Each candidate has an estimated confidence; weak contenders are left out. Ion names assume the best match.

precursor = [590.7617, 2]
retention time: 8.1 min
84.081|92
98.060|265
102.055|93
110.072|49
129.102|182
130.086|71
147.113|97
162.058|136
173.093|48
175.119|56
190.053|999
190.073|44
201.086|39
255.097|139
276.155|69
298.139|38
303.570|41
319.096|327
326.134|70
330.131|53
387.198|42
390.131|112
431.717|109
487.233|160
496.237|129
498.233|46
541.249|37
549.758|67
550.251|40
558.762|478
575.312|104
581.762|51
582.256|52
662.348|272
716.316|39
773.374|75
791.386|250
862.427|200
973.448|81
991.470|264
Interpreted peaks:
  84.081 imm. K-NH3
  102.055 imm. E
  129.102 y1-H2O
  130.086 y1-NH3
  147.113 y1
  162.058 a1
  173.093 EA-CO internal
  190.053 b1
  201.086 EA internal
  255.097 b2-CH4SO
  276.155 y2
  319.096 b2
  326.134 b3-CH4SO
  330.131 EAE internal
  387.198 SGNK internal
  390.131 b3
  431.717 y8++
  487.233 y9-H2O++
  496.237 y9++
  558.762 precursor-CH4SO++
  575.312 y5
  581.762 precursor-H2O++
  662.348 y6
  773.374 y7-H2O
  791.386 y7
  862.427 y8
  991.470 y9
Top hit: [Acetyl]-M[Oxidation]EAESGNKEK
Chance of being right: 0.99
Modifications: acetylation on the N-terminus and oxidation on M1
Molecular formula: C46H77N13O21S
Monoisotopic mass: 1179.5078 Da
Precursor error: +0.9 ppm
Intensity explained: 85%
From protein: La-related protein 7 (LARP7, A0A3Q1LP50)
Protein positions: 1-10
Protein's organism: Bos taurus
Order not shown by the fragments: G6-K8

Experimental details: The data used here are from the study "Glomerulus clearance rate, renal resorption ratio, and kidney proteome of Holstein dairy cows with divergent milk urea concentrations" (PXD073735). Organism of origin: Bos taurus. Sample conditions: strain: German Holstein; material: kidney cortex and medulla; medium: total mixed ration, 15% crude protein. The enzyme used for digestion was trypsin. Recorded on Q Exactive HF.